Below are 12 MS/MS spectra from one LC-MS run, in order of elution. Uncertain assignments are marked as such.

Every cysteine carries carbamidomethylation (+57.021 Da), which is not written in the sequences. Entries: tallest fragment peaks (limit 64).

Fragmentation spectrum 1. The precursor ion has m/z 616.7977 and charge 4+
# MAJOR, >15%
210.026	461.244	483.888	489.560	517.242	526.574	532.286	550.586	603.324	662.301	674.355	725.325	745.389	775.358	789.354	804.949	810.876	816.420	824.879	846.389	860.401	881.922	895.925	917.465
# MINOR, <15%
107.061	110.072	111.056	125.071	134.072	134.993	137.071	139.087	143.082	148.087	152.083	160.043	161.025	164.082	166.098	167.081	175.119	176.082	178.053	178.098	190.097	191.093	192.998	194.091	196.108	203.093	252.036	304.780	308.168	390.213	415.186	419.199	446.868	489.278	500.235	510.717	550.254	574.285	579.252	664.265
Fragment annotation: none
Interpretation: unidentified
Observed mass: 2463.162 Da

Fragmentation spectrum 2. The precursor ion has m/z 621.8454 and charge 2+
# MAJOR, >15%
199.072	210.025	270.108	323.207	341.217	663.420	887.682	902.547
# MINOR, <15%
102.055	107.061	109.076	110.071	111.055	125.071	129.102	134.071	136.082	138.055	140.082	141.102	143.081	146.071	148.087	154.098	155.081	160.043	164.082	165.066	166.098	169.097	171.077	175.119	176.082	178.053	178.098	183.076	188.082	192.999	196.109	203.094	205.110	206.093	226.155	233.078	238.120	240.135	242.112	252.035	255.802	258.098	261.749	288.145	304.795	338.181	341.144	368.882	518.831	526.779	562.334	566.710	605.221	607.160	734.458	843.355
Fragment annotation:
| m/z | ion |
|---|---|
| 129.102 | y1-H2O |
| 141.102 | int AP-CO |
| 143.081 | int AA |
| 169.097 | int AP |
| 171.077 | a2 |
| 199.072 | b2 |
| 226.155 | y2-H2O |
| 240.135 | int AAP |
| 242.112 | a3 |
| 270.108 | b3 |
| 323.207 | y3-H2O |
| 341.144 | b4 |
| 341.217 | y3 |
| 562.334 | int PAAPPK |
| 663.420 | y6 |
| 734.458 | y7 |
| 902.547 | y9 |
Interpretation: [+26.0157]-DGAAPAAPPKPPK (75%)
Observed mass: 1241.676 Da

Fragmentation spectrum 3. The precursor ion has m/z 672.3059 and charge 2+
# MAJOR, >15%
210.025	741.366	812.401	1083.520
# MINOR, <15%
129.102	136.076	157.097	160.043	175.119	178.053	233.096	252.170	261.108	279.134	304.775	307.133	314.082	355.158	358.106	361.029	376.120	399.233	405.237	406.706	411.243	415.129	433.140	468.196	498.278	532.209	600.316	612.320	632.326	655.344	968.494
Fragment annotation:
| m/z | ion |
|---|---|
| 129.102 | int GV-CO |
| 157.097 | int GV |
| 175.119 | y1 |
| 233.096 | a2 |
| 358.106 | b3-H2O |
| 376.120 | b3 |
| 406.706 | y7 2+ |
| 411.243 | y3 |
| 415.129 | b4-H2O |
| 433.140 | b4 |
| 498.278 | y4 |
| 532.209 | b5 |
| 612.320 | y5 |
| 741.366 | y6 |
| 812.401 | y7 |
| 968.494 | y9 |
| 1083.520 | y10 |
Interpretation: [+27.9949]-TMDGVAENSHVR (75%) / T[+27.9949]MDGVAENSHVR (15%)
Observed mass: 1342.597 Da

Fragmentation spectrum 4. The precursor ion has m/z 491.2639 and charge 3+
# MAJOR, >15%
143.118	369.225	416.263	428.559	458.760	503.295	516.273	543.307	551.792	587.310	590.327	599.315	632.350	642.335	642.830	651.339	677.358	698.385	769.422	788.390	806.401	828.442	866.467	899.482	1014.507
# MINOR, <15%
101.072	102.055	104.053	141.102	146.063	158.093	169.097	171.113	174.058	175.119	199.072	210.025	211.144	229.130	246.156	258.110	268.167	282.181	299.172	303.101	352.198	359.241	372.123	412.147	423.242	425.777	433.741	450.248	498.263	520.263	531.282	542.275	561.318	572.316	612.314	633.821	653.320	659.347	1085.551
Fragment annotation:
| m/z | ion |
|---|---|
| 101.072 | Imm-Q |
| 143.118 | a2 |
| 158.093 | y1-NH3 |
| 171.113 | b2 |
| 175.119 | y1 |
| 229.130 | y2-NH3 |
| 246.156 | y2 |
| 258.110 | int AAD |
| 299.172 | b3 |
| 352.198 | b4-H2O |
| 359.241 | y3 |
| 423.242 | y7 2+ |
| 450.248 | y8-NH3 2+ |
| 458.760 | y8 2+ |
| 516.273 | y9 2+ |
| 543.307 | y4-H2O |
| 551.792 | y10 2+ |
| 561.318 | y4 |
| 587.310 | y11 2+ |
| 632.350 | y5 |
| 642.335 | y12-H2O 2+ |
| 642.830 | y12-NH3 2+ |
| 651.339 | y12 2+ |
| 828.442 | y7-NH3 |
| 899.482 | y8-NH3 |
| 1014.507 | y9-NH3 |
| 1085.551 | y10-NH3 |
Interpretation: AVQAADAGRAW[+15.9949]LAR (90%)
Calculated mass: 1470.7692 Da
Observed mass: 1470.770 Da

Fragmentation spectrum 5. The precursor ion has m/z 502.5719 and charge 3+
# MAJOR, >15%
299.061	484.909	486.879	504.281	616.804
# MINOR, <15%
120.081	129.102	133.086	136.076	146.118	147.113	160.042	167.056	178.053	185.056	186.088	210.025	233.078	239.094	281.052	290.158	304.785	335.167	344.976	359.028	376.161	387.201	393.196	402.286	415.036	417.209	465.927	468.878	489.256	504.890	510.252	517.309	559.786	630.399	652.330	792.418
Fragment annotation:
| m/z | ion |
|---|---|
| 120.081 | Imm-F |
| 185.056 | b2-H2O |
| 335.167 | y4-NH3 2+ |
| 376.161 | y2-NH3 |
| 393.196 | y2 |
| 417.209 | y5 2+ |
| 510.252 | y6 2+ |
| 559.786 | y7 2+ |
| 616.804 | y8 2+ |
| 652.330 | y9 2+ |
Interpretation: DSANVWFHRW[+31.9898]R (85%)
Calculated mass: 1504.6960 Da
Observed mass: 1504.694 Da

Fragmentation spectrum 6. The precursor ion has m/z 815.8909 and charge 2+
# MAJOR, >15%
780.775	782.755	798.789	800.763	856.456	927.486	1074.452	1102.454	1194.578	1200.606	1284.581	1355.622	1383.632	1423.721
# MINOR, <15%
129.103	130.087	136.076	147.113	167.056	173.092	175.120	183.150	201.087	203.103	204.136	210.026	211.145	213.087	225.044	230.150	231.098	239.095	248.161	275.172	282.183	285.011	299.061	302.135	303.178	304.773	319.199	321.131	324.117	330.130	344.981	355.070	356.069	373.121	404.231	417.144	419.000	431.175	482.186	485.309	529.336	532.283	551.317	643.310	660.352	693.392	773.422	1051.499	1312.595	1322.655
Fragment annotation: none
Interpretation: unidentified
Observed mass: 1629.767 Da

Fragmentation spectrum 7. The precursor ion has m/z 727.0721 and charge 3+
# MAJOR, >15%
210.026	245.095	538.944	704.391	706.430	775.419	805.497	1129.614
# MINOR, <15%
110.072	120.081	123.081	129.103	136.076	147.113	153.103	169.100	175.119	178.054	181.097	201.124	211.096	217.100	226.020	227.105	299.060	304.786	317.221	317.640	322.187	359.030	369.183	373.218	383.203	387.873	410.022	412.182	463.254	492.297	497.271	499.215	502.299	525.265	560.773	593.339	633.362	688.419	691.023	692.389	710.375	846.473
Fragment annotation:
| m/z | ion |
|---|---|
| 110.072 | Imm-H |
| 129.103 | y1-H2O |
| 147.113 | y1 |
| 201.124 | int VT |
| 217.100 | int PM[+15.9949]-CO |
| 245.095 | int PM[+15.9949] |
| 322.187 | b3 |
| 463.254 | y5 |
| 492.297 | b5 |
| 497.271 | int PSVAAA |
| 593.339 | b6 |
| 633.362 | y7 |
| 688.419 | b7-H2O |
| 704.391 | y8 |
| 706.430 | b7 |
| 775.419 | y9 |
| 805.497 | b8 |
| 846.473 | y10 |
| 1129.614 | y13 |
Interpretation: LAHAVTLVPM[+15.9949]PSVAAAGLAASSK with an M+1 precursor (98%)
Calculated mass: 2177.1878 Da
Observed mass: 2178.194 Da (M+1 peak)

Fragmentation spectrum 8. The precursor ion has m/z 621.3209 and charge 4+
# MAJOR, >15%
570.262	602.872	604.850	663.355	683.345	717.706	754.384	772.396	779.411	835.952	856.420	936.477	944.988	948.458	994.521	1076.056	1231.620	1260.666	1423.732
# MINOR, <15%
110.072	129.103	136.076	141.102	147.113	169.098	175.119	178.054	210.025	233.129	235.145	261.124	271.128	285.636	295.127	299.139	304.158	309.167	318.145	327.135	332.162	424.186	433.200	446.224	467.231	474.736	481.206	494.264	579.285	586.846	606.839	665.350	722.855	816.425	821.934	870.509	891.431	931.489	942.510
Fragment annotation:
| m/z | ion |
|---|---|
| 110.072 | Imm-H |
| 136.076 | Imm-Y |
| 141.102 | a2 |
| 169.098 | b2 |
| 175.119 | y1 |
| 233.129 | int PY-CO |
| 261.124 | int PY |
| 285.636 | y4 2+ |
| 299.139 | int YY-CO |
| 304.158 | y2 |
| 318.145 | int VW[+31.9898] |
| 327.135 | int YY |
| 332.162 | b3 |
| 424.186 | int PYY |
| 433.200 | y3 |
| 446.224 | y7 2+ |
| 474.736 | y8 2+ |
| 481.206 | int YVW[+31.9898] |
| 570.262 | y4 |
| 663.355 | y17 3+ |
| 683.345 | y5 |
| 717.706 | y18 3+ |
| 754.384 | y6 |
| 779.411 | y14 2+ |
| 835.952 | y15 2+ |
| 856.420 | b15-NH3 2+ |
| 891.431 | y7 |
| 936.477 | y16-NH3 2+ |
| 944.988 | y16 2+ |
| 948.458 | y8 |
| 994.521 | y17 2+ |
| 1076.056 | y18 2+ |
| 1231.620 | y11 |
Interpretation: APYYVW[+31.9898]IGRLPSVGHALHEER (90%)
Calculated mass: 2481.2553 Da
Observed mass: 2481.254 Da

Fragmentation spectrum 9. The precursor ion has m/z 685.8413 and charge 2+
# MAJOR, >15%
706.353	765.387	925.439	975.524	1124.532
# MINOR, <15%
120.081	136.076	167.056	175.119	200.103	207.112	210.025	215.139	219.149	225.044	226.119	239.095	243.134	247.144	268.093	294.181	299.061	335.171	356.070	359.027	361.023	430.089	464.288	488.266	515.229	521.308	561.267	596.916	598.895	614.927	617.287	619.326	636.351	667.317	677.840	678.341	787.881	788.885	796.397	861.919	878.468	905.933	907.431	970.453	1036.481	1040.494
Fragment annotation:
| m/z | ion |
|---|---|
| 120.081 | Imm-F |
| 219.149 | a2 |
| 247.144 | b2 |
| 294.181 | y2 |
| 464.288 | y4 |
| 521.308 | y5 |
| 796.397 | y7 |
| 907.431 | y8-H2O |
| 925.439 | y8 |
| 1036.481 | y9-NH3 |
| 1124.532 | y10 |
Interpretation: FVAQEGW[+31.9898]GGLFK (90%)
Calculated mass: 1369.6667 Da
Observed mass: 1369.668 Da

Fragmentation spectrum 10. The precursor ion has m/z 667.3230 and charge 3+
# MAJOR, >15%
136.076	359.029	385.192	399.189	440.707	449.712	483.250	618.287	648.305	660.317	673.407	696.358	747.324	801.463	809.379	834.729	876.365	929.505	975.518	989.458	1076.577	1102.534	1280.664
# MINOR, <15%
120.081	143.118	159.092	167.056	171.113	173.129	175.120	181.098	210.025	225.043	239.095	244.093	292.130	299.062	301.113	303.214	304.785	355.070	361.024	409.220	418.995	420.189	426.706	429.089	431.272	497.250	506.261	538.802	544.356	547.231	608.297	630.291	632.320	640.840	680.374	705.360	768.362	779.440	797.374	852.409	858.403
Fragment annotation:
| m/z | ion |
|---|---|
| 159.092 | Imm-W |
| 175.120 | y1 |
| 399.189 | b6 2+ |
| 440.707 | b7-H2O 2+ |
| 449.712 | b7 2+ |
| 497.250 | b8-H2O 2+ |
| 506.261 | b8 2+ |
| 547.231 | b4 |
| 618.287 | y5 |
| 632.320 | a5 |
| 660.317 | b5 |
| 747.324 | y6 |
| 797.374 | b6 |
| 876.365 | y7 |
| 989.458 | y8 |
| 1102.534 | y9 |
Interpretation: DRGW[+31.9898]IHTLLEEAENER (85%)
Calculated mass: 1998.9395 Da
Observed mass: 1998.947 Da

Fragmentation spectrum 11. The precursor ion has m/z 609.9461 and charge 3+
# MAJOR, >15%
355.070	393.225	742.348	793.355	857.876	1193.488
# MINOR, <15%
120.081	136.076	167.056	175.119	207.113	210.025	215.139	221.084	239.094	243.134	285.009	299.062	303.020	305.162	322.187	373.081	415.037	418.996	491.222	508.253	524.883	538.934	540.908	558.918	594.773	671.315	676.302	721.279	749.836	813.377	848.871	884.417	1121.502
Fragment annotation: none
Interpretation: no reliable match
Observed mass: 1826.816 Da

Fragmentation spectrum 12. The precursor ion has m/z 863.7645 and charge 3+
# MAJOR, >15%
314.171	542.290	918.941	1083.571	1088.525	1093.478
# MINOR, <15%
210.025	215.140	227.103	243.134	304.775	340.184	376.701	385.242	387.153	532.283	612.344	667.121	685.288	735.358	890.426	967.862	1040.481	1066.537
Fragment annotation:
| m/z | ion |
|---|---|
| 215.140 | a2 |
| 227.103 | int PE |
| 243.134 | b2 |
| 314.171 | b3 |
| 340.184 | int PEL |
| 387.153 | int PSSD |
| 542.290 | y9 2+ |
| 735.358 | y13 2+ |
| 890.426 | y15 2+ |
| 918.941 | y16 2+ |
| 1066.537 | y9-NH3 |
| 1083.571 | y9 |
| 1088.525 | y19 2+ |
Interpretation: LEAVPELGYFPSSDPPRGEVCIR with an M+1 precursor (90%)
Calculated mass: 2587.2741 Da
Observed mass: 2588.272 Da (M+1 peak)

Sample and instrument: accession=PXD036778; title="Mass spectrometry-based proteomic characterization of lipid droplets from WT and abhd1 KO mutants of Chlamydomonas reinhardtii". This one is from Chlamydomonas reinhardtii. Lipid droplets isolated by sucrose gradient flotation from French-press lysed N-starved cells, detergent and salt washed, trypsin digested, nanoLC-MS/MS on Q Exactive HF, label-free. Conditions of this sample: material: isolated lipid droplets; treatment: nitrogen starvation; genotype: abhd1-2 knockout. Cleaved with trypsin. Analysis was carried out on Q Exactive HF.